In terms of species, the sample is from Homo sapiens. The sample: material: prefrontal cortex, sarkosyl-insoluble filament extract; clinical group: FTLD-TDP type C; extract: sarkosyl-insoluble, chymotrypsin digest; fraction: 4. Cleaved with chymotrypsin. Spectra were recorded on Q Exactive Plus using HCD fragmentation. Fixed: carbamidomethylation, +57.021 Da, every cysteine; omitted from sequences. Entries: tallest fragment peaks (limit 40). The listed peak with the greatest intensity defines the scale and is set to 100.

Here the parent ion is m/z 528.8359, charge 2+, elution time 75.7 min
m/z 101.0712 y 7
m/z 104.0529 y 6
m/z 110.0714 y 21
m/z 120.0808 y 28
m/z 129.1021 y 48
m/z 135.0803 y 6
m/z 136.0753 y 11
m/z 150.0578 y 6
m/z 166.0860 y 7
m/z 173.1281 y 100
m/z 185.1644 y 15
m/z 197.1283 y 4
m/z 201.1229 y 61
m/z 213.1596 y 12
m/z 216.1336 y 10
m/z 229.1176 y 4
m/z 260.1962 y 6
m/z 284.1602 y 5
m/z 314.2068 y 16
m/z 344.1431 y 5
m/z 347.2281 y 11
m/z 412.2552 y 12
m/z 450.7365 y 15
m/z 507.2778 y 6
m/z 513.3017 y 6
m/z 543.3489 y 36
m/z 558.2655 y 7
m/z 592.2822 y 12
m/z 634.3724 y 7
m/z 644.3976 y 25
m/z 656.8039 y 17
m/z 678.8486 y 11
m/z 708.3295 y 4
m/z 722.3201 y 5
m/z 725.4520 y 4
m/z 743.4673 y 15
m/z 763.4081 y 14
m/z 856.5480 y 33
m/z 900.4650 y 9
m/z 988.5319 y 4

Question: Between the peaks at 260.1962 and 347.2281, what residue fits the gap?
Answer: The gap comes to 87.0319. The residue that fits is serine (S), residue mass 87.0320.

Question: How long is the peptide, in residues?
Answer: The peptide has 10 residues.

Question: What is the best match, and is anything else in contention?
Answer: TVIVTPVSKL, 0.99

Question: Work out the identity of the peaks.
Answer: a2 at 173.1281, internal VI-CO at 185.1644, internal PV at 197.1283, b2 at 201.1229, internal VI at 213.1596, internal SK at 216.1336, y2 at 260.1962, internal PVS at 284.1602, b3 at 314.2068, y3 at 347.2281, internal PVSK at 412.2552, y5 at 543.3489, y6 at 644.3976, y7-H2O at 725.4520, y7 at 743.4673, y8 at 856.5480